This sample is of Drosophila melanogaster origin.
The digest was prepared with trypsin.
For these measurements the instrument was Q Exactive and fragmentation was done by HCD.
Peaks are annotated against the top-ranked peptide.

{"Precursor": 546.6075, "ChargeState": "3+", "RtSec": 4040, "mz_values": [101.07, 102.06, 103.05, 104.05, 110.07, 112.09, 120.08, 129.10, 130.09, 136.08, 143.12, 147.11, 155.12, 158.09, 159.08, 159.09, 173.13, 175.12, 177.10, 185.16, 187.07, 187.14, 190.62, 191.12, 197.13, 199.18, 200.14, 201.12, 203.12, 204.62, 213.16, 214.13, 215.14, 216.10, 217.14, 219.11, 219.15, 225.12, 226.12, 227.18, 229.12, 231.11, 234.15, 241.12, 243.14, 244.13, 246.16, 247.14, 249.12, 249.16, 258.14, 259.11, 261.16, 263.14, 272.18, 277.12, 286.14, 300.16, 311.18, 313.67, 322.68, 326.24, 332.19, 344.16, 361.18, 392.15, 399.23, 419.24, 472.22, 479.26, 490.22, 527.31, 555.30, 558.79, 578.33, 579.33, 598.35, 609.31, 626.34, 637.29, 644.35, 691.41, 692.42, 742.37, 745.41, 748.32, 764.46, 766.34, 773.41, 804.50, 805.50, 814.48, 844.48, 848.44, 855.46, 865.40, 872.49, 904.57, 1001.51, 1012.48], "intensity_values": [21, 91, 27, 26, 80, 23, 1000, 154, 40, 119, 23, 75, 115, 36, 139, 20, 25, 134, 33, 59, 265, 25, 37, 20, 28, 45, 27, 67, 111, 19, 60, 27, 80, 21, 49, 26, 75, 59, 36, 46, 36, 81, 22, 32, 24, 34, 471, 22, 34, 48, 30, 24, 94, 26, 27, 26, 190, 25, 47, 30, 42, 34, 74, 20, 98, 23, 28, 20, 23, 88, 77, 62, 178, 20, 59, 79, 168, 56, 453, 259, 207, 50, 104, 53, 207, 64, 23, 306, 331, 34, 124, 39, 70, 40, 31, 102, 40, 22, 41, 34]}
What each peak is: 175.12 [y1 +R] | 246.16 [y2 +A] | 361.18 [y3 +D] | 490.22 [y4 +E] | 637.29 [y5 +F] | 766.34 [y6 +E] | 865.40 [y7 +V] | 1012.48 [y8 +F] | 214.13 [b2 +RG] | 311.18 [b3 +P] | 204.62 [b4(2+) +P] | 555.30 [b5 +F] | 626.34 [b6 +A] | 313.67 [b6(2+)] | 773.41 [b7 +F] | 1001.51 [b9 +VE] | 158.09 [y1-NH3] | 344.16 [y3-NH3] | 748.32 [y6-H2O] | 609.31 [b6-NH3] | 855.46 [b8-NH3] | 527.31 [a5] | 598.35 [a6] | 745.41 [a7] | 159.08 [int. DA-CO] | 187.07 [int. DA] | 191.12 [int. FA-CO] | 201.12 [int. VE-CO] | 219.11 [int. FA] | 219.15 [int. FV-CO] | 229.12 [int. VE] | 247.14 [int. FV] | 249.12 [int. EF-CO] | 259.11 [int. EF-H2O] | 277.12 [int. EF] | 392.15 [int. FED] | 102.06 [immonium E] | 112.09 [immonium R-NH3] | 120.08 [immonium F]
What it could be:
1. RGPPFAFVEFEDAR [confident]
Modified residues: none
Calculated monoisotopic mass: 1636.7998 Da
Matched intensity: 60%
Bond coverage: 12 of 13